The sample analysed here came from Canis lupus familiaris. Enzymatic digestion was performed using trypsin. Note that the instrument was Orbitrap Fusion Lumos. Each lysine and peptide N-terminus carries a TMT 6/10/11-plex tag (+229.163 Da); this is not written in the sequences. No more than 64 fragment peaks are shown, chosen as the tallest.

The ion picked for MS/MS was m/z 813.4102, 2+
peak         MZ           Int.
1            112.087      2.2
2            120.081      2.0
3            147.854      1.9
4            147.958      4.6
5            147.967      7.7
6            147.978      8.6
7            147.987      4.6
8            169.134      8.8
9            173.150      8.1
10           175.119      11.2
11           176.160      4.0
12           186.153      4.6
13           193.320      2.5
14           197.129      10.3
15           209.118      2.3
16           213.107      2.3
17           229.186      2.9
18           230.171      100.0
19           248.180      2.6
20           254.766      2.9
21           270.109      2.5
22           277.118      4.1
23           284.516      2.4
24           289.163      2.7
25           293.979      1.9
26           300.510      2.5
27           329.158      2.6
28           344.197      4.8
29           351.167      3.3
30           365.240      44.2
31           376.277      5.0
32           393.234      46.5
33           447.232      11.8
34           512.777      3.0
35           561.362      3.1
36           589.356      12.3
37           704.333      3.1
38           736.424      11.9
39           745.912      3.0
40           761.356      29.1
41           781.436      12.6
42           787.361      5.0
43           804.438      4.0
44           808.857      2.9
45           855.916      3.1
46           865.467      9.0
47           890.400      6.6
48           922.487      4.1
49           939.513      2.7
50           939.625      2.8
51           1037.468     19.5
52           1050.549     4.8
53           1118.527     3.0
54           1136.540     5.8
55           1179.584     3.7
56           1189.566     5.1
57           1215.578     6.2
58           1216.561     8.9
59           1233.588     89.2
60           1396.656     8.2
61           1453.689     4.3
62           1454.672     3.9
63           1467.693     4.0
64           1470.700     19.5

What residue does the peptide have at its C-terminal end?
Arginine [R].

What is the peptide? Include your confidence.
YPVFEGQETGNR
Est. probability: 0.99

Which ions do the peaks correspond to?
112.09,imm R-NH3
120.08,imm F
169.13,internal-PV-CO
175.12,y1
197.13,internal-PV
230.17,intact tag
277.12,internal-FE
289.16,y2
329.16,y3-NH3
344.20,internal-PVF
365.24,a1
393.23,b1
447.23,y4
561.36,a3
589.36,b3
704.33,y6
736.42,b4
761.36,y7
865.47,b5
890.40,y8
922.49,b6
1037.47,y9
1050.55,b7
1118.53,y10-H2O
1136.54,y10
1179.58,b8
1215.58,y11-H2O
1216.56,y11-NH3
1233.59,y11

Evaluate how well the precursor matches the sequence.
Using the theoretical m/z of 813.4097, one obtains an error of +0.6 ppm.

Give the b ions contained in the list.
b1, b3, b4, b5, b6, b7 and b8.

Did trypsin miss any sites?
Count: 0.

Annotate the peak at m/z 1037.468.
m/z 1037.468 = y9; the last 9 residues (FEGQETGNR), charge 1+.